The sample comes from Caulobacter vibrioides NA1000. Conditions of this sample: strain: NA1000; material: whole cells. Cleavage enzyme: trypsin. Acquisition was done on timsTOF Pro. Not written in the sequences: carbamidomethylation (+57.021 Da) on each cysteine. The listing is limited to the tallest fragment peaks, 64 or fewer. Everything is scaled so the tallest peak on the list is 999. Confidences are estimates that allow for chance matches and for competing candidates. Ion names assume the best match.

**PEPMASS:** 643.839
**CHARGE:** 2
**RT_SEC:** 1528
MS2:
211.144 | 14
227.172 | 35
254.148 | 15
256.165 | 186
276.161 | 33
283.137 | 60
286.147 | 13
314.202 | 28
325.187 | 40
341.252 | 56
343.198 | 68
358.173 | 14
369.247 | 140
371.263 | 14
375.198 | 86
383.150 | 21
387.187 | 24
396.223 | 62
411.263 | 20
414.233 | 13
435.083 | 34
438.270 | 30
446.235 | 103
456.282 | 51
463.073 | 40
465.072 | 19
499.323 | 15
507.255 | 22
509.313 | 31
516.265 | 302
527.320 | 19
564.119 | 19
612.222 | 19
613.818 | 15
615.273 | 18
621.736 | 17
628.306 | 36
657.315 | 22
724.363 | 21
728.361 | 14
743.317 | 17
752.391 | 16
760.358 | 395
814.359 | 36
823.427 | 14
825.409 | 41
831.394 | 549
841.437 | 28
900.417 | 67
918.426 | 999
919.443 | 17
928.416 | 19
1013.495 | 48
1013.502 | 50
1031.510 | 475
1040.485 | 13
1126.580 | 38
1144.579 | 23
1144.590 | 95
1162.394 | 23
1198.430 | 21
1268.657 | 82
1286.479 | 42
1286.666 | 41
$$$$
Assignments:
| m/z | ion |
|---|---|
| 256.165 | b3 |
| 286.147 | y2-18 |
| 341.252 | a4 |
| 358.173 | y3-17 |
| 369.247 | b4 |
| 375.198 | y3 |
| 387.187 | internal LSAD |
| 438.270 | b5-18 |
| 446.235 | y4 |
| 456.282 | b5 |
| 499.323 | a6 |
| 507.255 | y10-18^2 |
| 509.313 | b6-18 |
| 516.265 | y10^2 |
| 527.320 | b6 |
| 628.306 | y6-17 |
| 752.391 | b8-18 |
| 760.358 | y7 |
| 814.359 | y8-17 |
| 823.427 | b9-18 |
| 831.394 | y8 |
| 841.437 | b9 |
| 900.417 | y9-18 |
| 918.426 | y9 |
| 1013.502 | y10-18 |
| 1031.510 | y10 |
| 1126.580 | y11-18 |
| 1144.590 | y11 |
| 1286.666 | precursor |
ID: AAILSADQAAAER (0.99)
Bond coverage: 7 of 12; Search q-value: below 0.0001; Source protein: Rrf2 family protein (CCNA_00131, A0A0H3C5A0); Neutral mass: 1285.663 Da; Residues the ladder does not order: D7-A9, A11-R13